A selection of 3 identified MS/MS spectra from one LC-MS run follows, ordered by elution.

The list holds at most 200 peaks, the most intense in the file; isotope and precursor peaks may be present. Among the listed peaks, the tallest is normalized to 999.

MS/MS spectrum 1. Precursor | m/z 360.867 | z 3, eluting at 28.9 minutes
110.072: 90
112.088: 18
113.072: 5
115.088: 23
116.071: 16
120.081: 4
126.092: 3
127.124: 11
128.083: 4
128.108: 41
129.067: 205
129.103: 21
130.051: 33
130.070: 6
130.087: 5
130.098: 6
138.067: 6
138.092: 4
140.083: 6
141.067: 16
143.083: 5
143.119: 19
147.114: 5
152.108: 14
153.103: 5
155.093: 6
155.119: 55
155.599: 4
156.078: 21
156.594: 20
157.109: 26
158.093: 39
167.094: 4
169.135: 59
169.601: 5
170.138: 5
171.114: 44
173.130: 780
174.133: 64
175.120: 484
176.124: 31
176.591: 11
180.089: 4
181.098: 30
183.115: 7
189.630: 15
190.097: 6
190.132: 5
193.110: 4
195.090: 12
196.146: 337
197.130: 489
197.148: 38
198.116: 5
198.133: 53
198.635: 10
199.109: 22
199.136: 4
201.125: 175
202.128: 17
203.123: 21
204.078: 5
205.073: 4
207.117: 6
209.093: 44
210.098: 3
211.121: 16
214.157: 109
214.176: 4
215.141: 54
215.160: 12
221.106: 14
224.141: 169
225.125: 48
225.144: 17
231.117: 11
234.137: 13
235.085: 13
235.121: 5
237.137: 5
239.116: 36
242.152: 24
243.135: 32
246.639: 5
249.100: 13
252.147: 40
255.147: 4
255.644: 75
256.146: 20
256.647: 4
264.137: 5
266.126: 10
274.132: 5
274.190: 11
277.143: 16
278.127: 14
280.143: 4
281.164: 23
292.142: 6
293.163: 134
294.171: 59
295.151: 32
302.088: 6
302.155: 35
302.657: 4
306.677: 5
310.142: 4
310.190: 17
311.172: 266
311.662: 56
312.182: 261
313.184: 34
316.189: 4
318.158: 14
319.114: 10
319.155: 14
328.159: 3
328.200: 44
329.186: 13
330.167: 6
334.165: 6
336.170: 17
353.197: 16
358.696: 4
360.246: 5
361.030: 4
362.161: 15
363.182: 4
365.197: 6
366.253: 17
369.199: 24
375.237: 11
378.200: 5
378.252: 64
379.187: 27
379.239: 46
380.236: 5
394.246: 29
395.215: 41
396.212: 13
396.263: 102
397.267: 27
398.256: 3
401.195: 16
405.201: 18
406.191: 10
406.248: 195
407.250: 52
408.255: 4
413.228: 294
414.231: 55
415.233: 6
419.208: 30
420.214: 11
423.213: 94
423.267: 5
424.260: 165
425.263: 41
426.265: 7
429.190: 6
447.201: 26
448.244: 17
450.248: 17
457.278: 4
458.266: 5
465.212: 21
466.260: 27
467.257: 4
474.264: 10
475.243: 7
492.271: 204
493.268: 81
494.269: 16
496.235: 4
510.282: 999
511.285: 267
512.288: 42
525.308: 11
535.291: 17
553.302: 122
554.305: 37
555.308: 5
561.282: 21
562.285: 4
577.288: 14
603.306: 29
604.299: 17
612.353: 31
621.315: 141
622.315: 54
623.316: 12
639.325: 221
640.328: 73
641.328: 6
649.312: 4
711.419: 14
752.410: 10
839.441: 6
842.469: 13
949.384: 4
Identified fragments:
| m/z | ion |
|---|---|
| 110.07 | H immonium |
| 112.09 | R-NH3 immonium |
| 156.59 | y2²⁺ |
| 157.11 | y1-H2O |
| 158.09 | y1-NH3 |
| 171.11 | PT-CO internal |
| 173.13 | IS-CO internal |
| 174.13 | IS-CO internal+i |
| 175.12 | y1 |
| 176.12 | y1+i |
| 181.10 | PT-H2O internal |
| 183.12 | IS-H2O internal |
| 199.11 | PT internal |
| 201.13 | IS internal |
| 202.13 | IS internal+i |
| 207.12 | y3²⁺ |
| 211.12 | TH-CO internal |
| 214.16 | a2 |
| 215.14 | IE-CO internal |
| 215.16 | a2+i |
| 221.11 | TH-H2O internal |
| 224.14 | b2-H2O |
| 225.13 | b2-NH3 |
| 225.14 | b2-H2O+i |
| 239.12 | TH internal |
| 242.15 | b2 |
| 243.14 | IE internal |
| 246.64 | y4-H2O²⁺ |
| 255.64 | y4²⁺ |
| 256.15 | y4²⁺+i |
| 256.65 | y4²⁺+2i |
| 294.17 | y2-H2O |
| 295.15 | y2-NH3 |
| 311.17 | b3-H2O |
| 312.18 | y2 |
| 313.18 | y2+i |
| 318.16 | PTH-H2O internal |
| 329.19 | b3 |
| 330.17 | SIE internal |
| 336.17 | PTH internal |
| 395.22 | y3-H2O |
| 413.23 | y3 |
| 414.23 | y3+i |
| 415.23 | y3+2i |
| 424.26 | b4-H2O |
| 425.26 | b4-H2O+i |
| 426.27 | b4-H2O+2i |
| 465.21 | EPTH internal |
| 492.27 | y4-H2O |
| 510.28 | y4 |
| 511.29 | y4+i |
| 512.29 | y4+2i |
| 553.30 | b5-H2O |
| 554.31 | b5-H2O+i |
| 555.31 | b5-H2O+2i |
| 621.32 | y5-H2O |
| 622.32 | y5-H2O+i |
| 623.32 | y5-H2O+2i |
| 639.33 | y5 |
| 640.33 | y5+i |
| 641.33 | y5+2i |
| 752.41 | y6 |
| 839.44 | y7 |
Peptide call: QISIEPTHR (0.99)

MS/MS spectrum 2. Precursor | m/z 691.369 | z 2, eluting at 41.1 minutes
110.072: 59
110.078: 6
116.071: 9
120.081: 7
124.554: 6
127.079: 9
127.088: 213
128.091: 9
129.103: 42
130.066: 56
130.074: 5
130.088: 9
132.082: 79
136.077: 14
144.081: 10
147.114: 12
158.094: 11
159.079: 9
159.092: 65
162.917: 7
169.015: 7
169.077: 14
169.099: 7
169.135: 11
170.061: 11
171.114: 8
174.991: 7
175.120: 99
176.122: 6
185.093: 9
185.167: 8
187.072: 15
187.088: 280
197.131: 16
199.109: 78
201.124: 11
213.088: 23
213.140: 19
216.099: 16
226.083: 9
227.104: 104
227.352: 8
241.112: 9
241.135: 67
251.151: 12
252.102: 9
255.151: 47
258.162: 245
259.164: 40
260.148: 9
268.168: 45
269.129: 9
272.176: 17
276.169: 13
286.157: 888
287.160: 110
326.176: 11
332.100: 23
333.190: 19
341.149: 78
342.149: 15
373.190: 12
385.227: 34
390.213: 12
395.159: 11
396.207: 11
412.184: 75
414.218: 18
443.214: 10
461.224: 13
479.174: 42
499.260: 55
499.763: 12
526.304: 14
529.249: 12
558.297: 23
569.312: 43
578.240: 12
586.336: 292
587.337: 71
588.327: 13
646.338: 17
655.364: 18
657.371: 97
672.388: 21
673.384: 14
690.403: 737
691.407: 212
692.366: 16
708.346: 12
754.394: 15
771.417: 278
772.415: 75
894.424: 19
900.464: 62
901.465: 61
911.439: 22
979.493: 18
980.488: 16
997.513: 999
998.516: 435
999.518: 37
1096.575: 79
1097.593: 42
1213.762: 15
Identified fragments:
| m/z | ion |
|---|---|
| 158.09 | y1-NH3 |
| 159.09 | W immonium |
| 169.10 | AP internal |
| 169.14 | VP-CO internal |
| 175.12 | y1 |
| 176.12 | y1+i |
| 197.13 | VP internal |
| 199.11 | PE-CO internal |
| 216.10 | NT internal |
| 227.10 | PE internal |
| 258.16 | a2 |
| 259.16 | a2+i |
| 268.17 | APV internal |
| 276.17 | y2 |
| 286.16 | b2 |
| 287.16 | b2+i |
| 326.18 | VPE internal |
| 341.15 | PEN internal |
| 342.15 | PEN internal+i |
| 373.19 | y3-NH3 |
| 385.23 | b3 |
| 390.21 | y3 |
| 412.18 | PENA internal |
| 499.26 | y9²⁺ |
| 499.76 | y9²⁺+i |
| 569.31 | y5-NH3 |
| 586.34 | y5 |
| 587.34 | y5+i |
| 657.37 | y6 |
| 708.35 | b6-NH3 |
| 754.39 | y7-NH3 |
| 771.42 | y7 |
| 772.42 | y7+i |
| 900.46 | y8 |
| 901.47 | y8+i |
| 997.51 | y9 |
| 998.52 | y9+i |
| 999.52 | y9+2i |
| 1096.58 | y10 |
Peptide call: VWVPENAPVNTR (0.98)

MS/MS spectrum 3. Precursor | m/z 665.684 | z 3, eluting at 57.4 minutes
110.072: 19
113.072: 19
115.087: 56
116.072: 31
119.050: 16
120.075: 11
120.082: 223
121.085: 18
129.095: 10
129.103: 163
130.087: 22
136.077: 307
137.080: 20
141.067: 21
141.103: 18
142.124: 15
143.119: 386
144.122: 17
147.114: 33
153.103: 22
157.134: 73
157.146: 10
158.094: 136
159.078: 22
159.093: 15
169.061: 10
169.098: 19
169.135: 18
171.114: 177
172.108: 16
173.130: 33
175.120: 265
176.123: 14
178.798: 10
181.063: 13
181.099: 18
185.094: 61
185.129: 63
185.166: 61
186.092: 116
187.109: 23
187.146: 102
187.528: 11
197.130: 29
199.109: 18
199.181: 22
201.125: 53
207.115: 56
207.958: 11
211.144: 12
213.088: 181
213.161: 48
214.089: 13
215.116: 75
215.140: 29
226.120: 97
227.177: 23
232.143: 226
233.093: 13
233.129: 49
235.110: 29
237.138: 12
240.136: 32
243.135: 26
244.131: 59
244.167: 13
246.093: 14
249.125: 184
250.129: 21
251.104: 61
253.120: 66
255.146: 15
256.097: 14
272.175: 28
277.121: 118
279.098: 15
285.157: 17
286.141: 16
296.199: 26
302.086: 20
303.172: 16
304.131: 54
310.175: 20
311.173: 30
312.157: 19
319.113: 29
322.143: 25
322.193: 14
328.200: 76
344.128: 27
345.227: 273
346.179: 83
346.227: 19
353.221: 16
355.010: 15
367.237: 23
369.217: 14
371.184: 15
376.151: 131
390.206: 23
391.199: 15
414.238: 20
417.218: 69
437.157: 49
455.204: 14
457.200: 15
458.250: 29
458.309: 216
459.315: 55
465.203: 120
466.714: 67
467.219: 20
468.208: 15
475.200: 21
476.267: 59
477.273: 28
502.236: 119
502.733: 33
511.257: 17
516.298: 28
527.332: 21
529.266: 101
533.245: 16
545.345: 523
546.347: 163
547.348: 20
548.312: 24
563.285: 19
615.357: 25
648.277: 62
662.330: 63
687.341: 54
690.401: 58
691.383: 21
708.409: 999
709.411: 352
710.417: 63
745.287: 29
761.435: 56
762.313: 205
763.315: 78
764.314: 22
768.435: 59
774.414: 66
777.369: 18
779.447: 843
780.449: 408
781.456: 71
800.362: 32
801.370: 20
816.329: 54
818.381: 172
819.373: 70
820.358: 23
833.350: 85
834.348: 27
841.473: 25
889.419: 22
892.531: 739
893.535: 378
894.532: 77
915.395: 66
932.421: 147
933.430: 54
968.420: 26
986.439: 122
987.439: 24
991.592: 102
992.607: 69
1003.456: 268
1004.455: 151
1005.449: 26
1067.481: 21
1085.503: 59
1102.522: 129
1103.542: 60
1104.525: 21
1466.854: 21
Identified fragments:
| m/z | ion |
|---|---|
| 136.08 | Y immonium |
| 137.08 | Y immonium+i |
| 141.07 | TG-H2O internal |
| 143.12 | a2 |
| 144.12 | a2+i |
| 153.10 | b2-H2O |
| 157.13 | IA-CO internal |
| 158.09 | y1-NH3 |
| 159.08 | TG internal |
| 171.11 | b2 |
| 173.13 | SI-CO internal |
| 175.12 | y1 |
| 176.12 | y1+i |
| 185.13 | IA internal |
| 185.17 | VI-CO internal |
| 199.11 | b4-NH3²⁺ |
| 199.18 | II-CO internal |
| 201.13 | SI internal |
| 207.12 | AY-CO internal |
| 213.16 | VI internal |
| 215.12 | y2-NH3 |
| 227.18 | II internal |
| 232.14 | y2 |
| 233.09 | YS-H2O internal |
| 235.11 | AY internal |
| 244.13 | DK internal |
| 246.09 | MN internal |
| 251.10 | YS internal |
| 285.16 | NAV internal |
| 286.14 | b3 |
| 304.13 | AYS-H2O internal |
| 322.14 | AYS internal |
| 328.20 | y3-NH3 |
| 345.23 | y3 |
| 346.23 | y3+i |
| 414.24 | b4 |
| 458.31 | y4 |
| 459.32 | y4+i |
| 466.71 | b9²⁺ |
| 467.22 | b9²⁺+i |
| 477.27 | YSII internal |
| 502.24 | b10²⁺ |
| 502.73 | b10²⁺+i |
| 511.26 | b5-H2O |
| 527.33 | y5-H2O |
| 529.27 | b5 |
| 545.35 | y5 |
| 546.35 | y5+i |
| 547.35 | y5+2i |
| 687.34 | b7 |
| 690.40 | y6-H2O |
| 691.38 | y6-NH3 |
| 708.41 | y6 |
| 709.41 | y6+i |
| 710.42 | y6+2i |
| 761.44 | y7-H2O |
| 779.45 | y7 |
| 780.45 | y7+i |
| 781.46 | y7+2i |
| 800.36 | b8-H2O |
| 801.37 | b8-H2O+i |
| 818.38 | b8 |
| 892.53 | y8 |
| 893.54 | y8+i |
| 894.53 | y8+2i |
| 915.40 | b9-NH3 |
| 932.42 | b9 |
| 933.43 | b9+i |
| 986.44 | b10-NH3 |
| 987.44 | b10-NH3+i |
| 991.59 | y9 |
| 1003.46 | b10 |
| 1004.46 | b10+i |
| 1085.50 | b11-NH3 |
| 1102.52 | b11 |
Peptide call: AVDKDTGMNAVIAYSIIGR at M+1 (0.90)

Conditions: Taxonomy: Homo sapiens. How were the ions fragmented? By HCD.